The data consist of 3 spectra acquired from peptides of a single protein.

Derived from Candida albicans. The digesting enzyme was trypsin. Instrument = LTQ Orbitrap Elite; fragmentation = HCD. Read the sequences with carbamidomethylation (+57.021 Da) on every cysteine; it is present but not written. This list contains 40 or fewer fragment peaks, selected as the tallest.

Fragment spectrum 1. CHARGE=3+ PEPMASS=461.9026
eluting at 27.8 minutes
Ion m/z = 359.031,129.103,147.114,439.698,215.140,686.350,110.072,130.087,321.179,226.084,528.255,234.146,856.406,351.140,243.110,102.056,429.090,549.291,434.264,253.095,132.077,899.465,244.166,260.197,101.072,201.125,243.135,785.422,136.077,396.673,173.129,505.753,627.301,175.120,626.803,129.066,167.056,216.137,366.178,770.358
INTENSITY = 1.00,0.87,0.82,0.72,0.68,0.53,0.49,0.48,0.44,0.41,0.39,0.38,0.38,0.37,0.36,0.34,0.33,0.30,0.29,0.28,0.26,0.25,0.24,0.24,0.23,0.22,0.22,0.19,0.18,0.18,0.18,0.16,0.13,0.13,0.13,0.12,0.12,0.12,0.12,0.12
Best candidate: IENQNVHDISSK
P(correct): 0.99
Peak assignments:
101.072  immonium Q
102.056  immonium E
110.072  immonium H
129.103  y1-H2O
130.087  y1-NH3
147.114  y1
173.129  internal IS-CO
201.125  internal IS
215.140  a2
216.137  y2-H2O
234.146  y2
243.110  internal NQ
243.135  b2
253.095  internal HD
321.179  y3
366.178  internal HDI
434.264  y4
505.753  y9-NH3++
549.291  y5
626.803  y11-H2O++
627.301  y11-NH3++
686.350  y6
785.422  y7
899.465  y8

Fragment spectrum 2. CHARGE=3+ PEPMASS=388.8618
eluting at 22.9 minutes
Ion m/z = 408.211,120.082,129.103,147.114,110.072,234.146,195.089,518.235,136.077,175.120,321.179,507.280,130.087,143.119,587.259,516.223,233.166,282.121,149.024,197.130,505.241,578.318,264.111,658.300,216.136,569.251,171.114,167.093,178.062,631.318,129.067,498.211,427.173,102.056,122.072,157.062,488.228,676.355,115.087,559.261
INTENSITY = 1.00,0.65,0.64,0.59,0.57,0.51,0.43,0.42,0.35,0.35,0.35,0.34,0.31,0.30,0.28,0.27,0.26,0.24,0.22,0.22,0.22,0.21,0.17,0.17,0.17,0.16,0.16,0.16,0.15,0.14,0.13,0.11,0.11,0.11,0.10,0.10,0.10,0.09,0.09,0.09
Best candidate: GHSYAAAVSSSK
P(correct): 0.99
Peak assignments:
110.072  immonium H
129.103  y1-H2O
130.087  y1-NH3
136.077  immonium Y
143.119  internal AV-CO
147.114  y1
167.093  a2
171.114  internal AV
195.089  b2
216.136  y2-H2O
234.146  y2
264.111  b3-H2O
282.121  b3
321.179  y3
408.211  y4
427.173  b4-H2O
488.228  a5
498.211  b5-H2O
507.280  y5
516.223  b5
569.251  b6-H2O
578.318  y6
587.259  b6
658.300  b7

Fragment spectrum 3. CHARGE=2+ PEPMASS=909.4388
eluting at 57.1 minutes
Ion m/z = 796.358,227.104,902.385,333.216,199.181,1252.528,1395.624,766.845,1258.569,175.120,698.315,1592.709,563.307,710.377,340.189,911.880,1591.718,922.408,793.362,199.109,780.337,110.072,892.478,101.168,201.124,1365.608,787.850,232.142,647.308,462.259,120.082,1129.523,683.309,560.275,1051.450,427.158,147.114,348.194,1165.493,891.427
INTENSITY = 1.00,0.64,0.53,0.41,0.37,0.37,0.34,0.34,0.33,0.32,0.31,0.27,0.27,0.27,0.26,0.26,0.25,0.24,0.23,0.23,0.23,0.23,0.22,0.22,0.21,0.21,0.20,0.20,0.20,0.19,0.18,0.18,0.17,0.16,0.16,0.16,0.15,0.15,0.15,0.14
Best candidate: IIPELSNEESSSYHGR
P(correct): 0.99
Peak assignments:
110.072  immonium H
175.120  y1
199.181  a2
232.142  y2
340.189  internal IPE
683.309  y12++
787.850  y14-NH3++
793.362  y7
796.358  y14++
922.408  y8
1051.450  y9
1165.493  y10
1252.528  y11
1365.608  y12
1591.718  y14
1592.709  y14 13C

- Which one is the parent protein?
  Presequence protease, mitochondrial (CYM1, Q5A301).

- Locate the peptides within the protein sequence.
  IENQNVHDISSK (177-188), IIPELSNEESSSYHGR (412-427), GHSYAAAVSSSK (727-738).

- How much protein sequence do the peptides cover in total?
  Of the 1034 residues in the protein, the peptides cover 40, or 4%.